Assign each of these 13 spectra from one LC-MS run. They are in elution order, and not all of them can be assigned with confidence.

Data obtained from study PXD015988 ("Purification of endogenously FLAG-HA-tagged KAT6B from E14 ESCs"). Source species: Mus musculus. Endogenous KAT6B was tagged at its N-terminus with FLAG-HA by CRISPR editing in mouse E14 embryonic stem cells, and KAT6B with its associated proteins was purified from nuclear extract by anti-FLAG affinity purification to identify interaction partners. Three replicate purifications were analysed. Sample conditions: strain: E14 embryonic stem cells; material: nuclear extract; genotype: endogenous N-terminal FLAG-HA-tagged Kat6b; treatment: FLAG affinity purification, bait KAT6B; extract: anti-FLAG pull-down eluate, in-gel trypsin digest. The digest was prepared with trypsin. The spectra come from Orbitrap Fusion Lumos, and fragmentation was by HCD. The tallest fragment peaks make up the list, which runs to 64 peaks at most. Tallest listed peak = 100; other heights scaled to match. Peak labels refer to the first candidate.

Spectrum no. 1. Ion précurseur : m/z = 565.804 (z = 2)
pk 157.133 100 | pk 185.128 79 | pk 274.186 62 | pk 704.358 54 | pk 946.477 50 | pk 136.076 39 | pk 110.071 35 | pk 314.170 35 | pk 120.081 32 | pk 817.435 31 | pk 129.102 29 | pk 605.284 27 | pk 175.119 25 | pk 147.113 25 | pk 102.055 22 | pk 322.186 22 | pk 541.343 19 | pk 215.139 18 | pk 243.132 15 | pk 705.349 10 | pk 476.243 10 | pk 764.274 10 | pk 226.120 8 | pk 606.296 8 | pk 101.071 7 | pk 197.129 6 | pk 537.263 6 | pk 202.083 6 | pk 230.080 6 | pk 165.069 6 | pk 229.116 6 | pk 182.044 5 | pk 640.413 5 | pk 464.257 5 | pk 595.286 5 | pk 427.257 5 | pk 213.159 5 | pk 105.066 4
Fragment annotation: 157.13 is a2; 185.13 is b2; 274.19 is y2; 704.36 is y6; 946.48 is y8; 314.17 is b3; 817.44 is y7; 605.28 is y5; 175.12 is y1; 102.06 is imm. E; 215.14 is int IE-CO; 243.13 is int IE; 476.24 is y4; 229.12 is int VE; 427.26 is b4; 213.16 is int IV
Peptide call: AIEIVESDVR
Match probability: 99%
Cleavages seen: 7 of 9
Precursor neutral mass: 1129.593 Da

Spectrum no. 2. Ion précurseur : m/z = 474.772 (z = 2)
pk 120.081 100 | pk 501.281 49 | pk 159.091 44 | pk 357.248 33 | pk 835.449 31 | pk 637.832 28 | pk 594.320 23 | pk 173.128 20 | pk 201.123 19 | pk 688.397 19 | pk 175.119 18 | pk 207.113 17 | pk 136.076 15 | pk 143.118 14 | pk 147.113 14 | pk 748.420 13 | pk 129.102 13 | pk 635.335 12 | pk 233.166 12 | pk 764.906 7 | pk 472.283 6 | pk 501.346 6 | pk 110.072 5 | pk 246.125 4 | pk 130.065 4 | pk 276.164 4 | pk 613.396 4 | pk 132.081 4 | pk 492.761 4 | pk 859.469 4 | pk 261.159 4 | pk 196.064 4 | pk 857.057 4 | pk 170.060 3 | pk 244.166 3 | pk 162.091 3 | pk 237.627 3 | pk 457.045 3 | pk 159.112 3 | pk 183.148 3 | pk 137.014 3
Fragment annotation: 357.25 is y3; 835.45 is y7; 173.13 is a2; 201.12 is b2; 136.08 is imm. Y; 147.11 is y1; 748.42 is y6; 129.10 is y1-H2O; 635.34 is y5; 472.28 is y4
Peptide call: ISIYDPLK
Match probability: 99%
Cleavages seen: 6 of 7
Precursor neutral mass: 947.529 Da

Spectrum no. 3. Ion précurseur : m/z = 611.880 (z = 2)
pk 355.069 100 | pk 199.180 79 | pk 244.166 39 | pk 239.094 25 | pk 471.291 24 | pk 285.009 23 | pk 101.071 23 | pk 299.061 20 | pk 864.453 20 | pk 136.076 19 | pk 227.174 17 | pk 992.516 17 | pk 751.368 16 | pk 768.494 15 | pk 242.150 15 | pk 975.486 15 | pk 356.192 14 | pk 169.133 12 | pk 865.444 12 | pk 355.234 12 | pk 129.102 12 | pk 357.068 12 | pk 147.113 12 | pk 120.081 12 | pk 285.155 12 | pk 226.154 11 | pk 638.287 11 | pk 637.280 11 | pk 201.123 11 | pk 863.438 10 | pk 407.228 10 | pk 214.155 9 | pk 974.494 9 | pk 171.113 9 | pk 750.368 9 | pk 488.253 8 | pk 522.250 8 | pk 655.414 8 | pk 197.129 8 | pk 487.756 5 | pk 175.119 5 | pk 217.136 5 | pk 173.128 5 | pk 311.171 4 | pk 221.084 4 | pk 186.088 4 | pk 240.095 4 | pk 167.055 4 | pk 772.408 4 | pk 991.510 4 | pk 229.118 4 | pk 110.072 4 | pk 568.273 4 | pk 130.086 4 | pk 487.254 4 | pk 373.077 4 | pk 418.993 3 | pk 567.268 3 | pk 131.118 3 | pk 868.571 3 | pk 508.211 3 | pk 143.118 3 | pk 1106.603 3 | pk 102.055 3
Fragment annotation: 471.29 is y4; 768.49 is y7; 356.19 is b4; 129.10 is y1-H2O; 147.11 is y1; 285.16 is b3; 171.11 is b2; 655.41 is y6; 130.09 is y1-NH3; 143.12 is a2
Peptide call: VANAVLALPNLK
Match probability: 90%
Cleavages seen: 7 of 11
Precursor neutral mass: 1221.745 Da

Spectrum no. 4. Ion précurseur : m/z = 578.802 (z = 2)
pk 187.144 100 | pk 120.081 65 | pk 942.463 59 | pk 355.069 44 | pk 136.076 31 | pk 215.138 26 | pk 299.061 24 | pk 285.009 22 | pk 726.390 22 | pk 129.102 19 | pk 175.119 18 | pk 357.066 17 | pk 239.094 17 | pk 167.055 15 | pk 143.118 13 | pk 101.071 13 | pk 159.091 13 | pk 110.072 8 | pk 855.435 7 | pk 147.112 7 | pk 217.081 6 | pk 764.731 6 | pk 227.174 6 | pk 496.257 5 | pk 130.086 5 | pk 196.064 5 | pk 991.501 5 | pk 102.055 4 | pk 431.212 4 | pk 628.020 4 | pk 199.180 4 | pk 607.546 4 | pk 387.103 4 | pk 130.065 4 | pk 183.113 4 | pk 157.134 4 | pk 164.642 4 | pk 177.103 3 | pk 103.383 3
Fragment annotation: 187.14 is a2; 120.08 is imm. F; 942.46 is y8; 215.14 is b2; 726.39 is y6; 175.12 is y1; 855.44 is y7; 217.08 is int SE; 102.06 is imm. E; 431.21 is b4
Peptide call: TLSEFSAVFR
Match probability: 90%
Cleavages seen: 4 of 9
Precursor neutral mass: 1155.589 Da

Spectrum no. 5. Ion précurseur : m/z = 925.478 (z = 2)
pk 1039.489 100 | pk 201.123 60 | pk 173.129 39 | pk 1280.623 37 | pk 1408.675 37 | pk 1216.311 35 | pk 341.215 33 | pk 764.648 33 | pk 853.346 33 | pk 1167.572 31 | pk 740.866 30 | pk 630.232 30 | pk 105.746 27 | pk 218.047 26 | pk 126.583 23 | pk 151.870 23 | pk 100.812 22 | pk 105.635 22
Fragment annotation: 1039.49 is y10; 201.12 is b2; 173.13 is a2; 1280.62 is y12; 1408.68 is y14; 1167.57 is y11
Peptide call: SLIQGALQGC(cam)SVSGMTLK
Match probability: 90%
Cleavages seen: 5 of 17
Precursor neutral mass: 1848.941 Da

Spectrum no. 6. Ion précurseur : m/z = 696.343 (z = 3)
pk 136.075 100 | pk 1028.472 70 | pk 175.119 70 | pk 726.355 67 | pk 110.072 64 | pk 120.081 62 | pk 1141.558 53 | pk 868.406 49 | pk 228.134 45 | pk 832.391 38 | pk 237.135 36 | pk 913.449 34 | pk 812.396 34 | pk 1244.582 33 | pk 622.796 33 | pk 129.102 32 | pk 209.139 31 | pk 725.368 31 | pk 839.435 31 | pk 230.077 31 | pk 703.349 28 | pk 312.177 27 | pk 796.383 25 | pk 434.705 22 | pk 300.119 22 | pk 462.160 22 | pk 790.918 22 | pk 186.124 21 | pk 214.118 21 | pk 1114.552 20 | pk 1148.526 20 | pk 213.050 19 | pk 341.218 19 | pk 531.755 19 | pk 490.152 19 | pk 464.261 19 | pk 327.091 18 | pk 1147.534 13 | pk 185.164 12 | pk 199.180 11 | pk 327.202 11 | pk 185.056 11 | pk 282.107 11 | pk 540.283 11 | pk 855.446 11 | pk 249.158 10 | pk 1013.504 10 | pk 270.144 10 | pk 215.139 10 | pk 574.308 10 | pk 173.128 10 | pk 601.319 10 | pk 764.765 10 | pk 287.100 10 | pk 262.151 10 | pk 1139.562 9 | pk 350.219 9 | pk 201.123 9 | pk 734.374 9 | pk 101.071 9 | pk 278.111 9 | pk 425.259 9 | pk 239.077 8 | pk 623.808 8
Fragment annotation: 136.08 is imm. Y; 1028.47 is y9; 175.12 is y1; 110.07 is imm. H; 1141.56 is y10; 913.45 is y8; 812.40 is y7; 725.37 is y6; 230.08 is b2; 312.18 is y2; 790.92 is y14²⁺; 213.05 is b2-NH3; 341.22 is int ILN; 490.15 is b5-NH3; 327.09 is b4-NH3; 327.20 is int LNV; 540.28 is y4; 287.10 is b3; 734.37 is y13²⁺; 101.07 is imm. Q; 278.11 is int GGY; 425.26 is y3
Peptide call: DNGGYILNVLDTSGQDIHR
Match probability: 99%
Cleavages seen: 13 of 18
Precursor neutral mass: 2086.007 Da
Further peaks fit a co-eluting peptide: HVINFDLPSDIEEYVHR/3 at m/z 695.01, with 237.14 is b2; 350.22 is b3; 464.26 is b4; 574.31 is y4; 703.35 is y5; 726.36 is b6; 832.39 is y6; 839.44 is b7; 1147.53 is y9; 1244.58 is y10

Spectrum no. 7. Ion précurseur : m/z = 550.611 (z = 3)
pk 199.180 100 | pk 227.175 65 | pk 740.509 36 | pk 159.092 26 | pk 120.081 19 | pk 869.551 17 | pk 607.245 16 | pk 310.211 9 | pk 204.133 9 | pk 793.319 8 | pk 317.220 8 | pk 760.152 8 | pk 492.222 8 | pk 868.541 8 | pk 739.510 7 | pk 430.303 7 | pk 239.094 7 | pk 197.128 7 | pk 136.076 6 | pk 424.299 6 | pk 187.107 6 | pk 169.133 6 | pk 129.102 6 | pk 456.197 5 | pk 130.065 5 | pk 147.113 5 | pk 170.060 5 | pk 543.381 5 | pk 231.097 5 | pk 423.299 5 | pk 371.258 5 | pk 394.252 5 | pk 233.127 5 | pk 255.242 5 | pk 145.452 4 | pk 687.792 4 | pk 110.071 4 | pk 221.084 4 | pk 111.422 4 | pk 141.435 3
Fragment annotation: 199.18 is a2; 227.18 is b2; 159.09 is imm. W; 607.25 is y5; 310.21 is b3-H2O; 793.32 is y6; 492.22 is y4; 129.10 is y1-H2O; 147.11 is y1; 231.10 is int TE
Peptide call: LLTEISSLWDGC(cam)QK
Match probability: 90%
Cleavages seen: 5 of 13
Precursor neutral mass: 1648.811 Da

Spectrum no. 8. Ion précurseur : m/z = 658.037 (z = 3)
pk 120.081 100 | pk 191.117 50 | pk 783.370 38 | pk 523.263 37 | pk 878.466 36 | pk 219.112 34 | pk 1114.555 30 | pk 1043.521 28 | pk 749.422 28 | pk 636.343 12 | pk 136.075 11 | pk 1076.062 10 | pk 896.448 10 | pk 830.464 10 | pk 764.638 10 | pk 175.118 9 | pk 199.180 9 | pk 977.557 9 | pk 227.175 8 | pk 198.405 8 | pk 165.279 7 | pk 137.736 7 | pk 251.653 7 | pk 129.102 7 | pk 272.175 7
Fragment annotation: 120.08 is imm. F; 523.26 is y4; 878.47 is y7; 749.42 is y6; 636.34 is y5; 136.08 is imm. Y; 175.12 is y1; 199.18 is a2; 977.56 is y8; 227.18 is b2
Peptide call: LLALHNVSFVELLNAYR
Match probability: 90%
Cleavages seen: 7 of 16
Precursor neutral mass: 1971.089 Da

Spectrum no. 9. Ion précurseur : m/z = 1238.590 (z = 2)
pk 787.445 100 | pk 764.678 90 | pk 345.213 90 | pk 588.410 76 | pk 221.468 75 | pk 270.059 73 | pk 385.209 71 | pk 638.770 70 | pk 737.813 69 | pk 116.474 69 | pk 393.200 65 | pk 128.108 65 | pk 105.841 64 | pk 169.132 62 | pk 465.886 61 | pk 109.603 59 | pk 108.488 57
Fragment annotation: 787.45 is y7; 345.21 is y3; 385.21 is b4
Peptide call: DLGVTDVLC(cam)EAC(cam)DQLGWAKPTK
Match probability: 60%
Other possibilities: something else [40%]
Precursor neutral mass: 2475.165 Da

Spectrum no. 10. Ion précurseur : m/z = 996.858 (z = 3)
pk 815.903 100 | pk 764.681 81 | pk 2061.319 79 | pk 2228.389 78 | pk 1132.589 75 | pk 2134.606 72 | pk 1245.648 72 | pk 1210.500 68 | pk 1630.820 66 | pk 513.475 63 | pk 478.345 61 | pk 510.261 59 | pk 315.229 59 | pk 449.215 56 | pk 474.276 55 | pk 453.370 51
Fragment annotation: 815.90 is y14²⁺; 1132.59 is b10; 1245.65 is b11; 1630.82 is y14; 510.26 is b9²⁺
Peptide call: YKEDGEALLILLPSEEQGM(ox)VQQLLQK
Match probability: 60%
Other possibilities: something else [40%]
Precursor neutral mass: 2987.552 Da

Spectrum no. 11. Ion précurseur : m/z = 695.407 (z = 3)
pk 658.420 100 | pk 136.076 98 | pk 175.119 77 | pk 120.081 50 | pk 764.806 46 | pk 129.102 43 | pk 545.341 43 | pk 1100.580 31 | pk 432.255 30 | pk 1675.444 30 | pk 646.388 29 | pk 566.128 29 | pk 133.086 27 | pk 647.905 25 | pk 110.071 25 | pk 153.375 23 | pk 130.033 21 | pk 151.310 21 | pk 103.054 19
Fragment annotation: 658.42 is y6; 175.12 is y1; 120.08 is imm. F; 545.34 is y5; 1100.58 is b10; 432.26 is y4
Peptide call: KFLTGLEPDVINVLIGSIR
Match probability: 90%
Cleavages seen: 5 of 18
Precursor neutral mass: 2083.199 Da

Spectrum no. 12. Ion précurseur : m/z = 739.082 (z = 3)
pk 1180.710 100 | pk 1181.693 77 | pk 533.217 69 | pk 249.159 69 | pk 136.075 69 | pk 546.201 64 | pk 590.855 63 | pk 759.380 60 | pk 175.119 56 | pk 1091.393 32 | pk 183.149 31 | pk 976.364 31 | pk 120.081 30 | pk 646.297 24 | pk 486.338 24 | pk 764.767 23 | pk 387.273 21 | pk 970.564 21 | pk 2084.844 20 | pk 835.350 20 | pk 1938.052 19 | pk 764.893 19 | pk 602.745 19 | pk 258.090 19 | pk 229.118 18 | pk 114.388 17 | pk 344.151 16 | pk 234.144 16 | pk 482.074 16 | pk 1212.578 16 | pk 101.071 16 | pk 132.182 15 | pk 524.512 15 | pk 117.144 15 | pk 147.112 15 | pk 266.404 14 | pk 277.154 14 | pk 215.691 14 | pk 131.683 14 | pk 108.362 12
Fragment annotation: 1180.71 is y10; 533.22 is int PC(cam)FQ; 249.16 is a2; 136.08 is imm. Y; 590.86 is y10²⁺; 759.38 is int PC(cam)FQIL; 175.12 is y1; 120.08 is imm. F; 646.30 is int PC(cam)FQI; 486.34 is y4; 387.27 is y3; 970.56 is y8; 101.07 is imm. Q; 277.15 is b2
Peptide call: YLPC(cam)FQILPLDQQLVLVR
Match probability: 90%
Cleavages seen: 6 of 17
Precursor neutral mass: 2214.224 Da

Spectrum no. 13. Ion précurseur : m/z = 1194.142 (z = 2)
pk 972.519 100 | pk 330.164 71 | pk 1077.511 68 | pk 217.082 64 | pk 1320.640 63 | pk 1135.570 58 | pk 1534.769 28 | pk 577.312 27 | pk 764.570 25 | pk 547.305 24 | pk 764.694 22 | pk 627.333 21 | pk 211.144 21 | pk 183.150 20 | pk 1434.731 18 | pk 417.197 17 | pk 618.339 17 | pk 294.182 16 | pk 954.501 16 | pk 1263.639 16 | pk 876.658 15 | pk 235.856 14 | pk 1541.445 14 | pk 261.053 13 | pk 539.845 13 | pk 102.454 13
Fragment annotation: 972.52 is y9; 330.16 is b3; 217.08 is b2; 1320.64 is y12; 1135.57 is y10; 1534.77 is y14; 547.31 is y5; 627.33 is b6; 211.14 is int PL; 183.15 is int PL-CO; 618.34 is y6; 954.50 is y9-H2O; 1263.64 is y11
Peptide call: SELLSPLLTLGQYPWAASLAEK
Match probability: 90%
Cleavages seen: 10 of 21
Precursor neutral mass: 2386.269 Da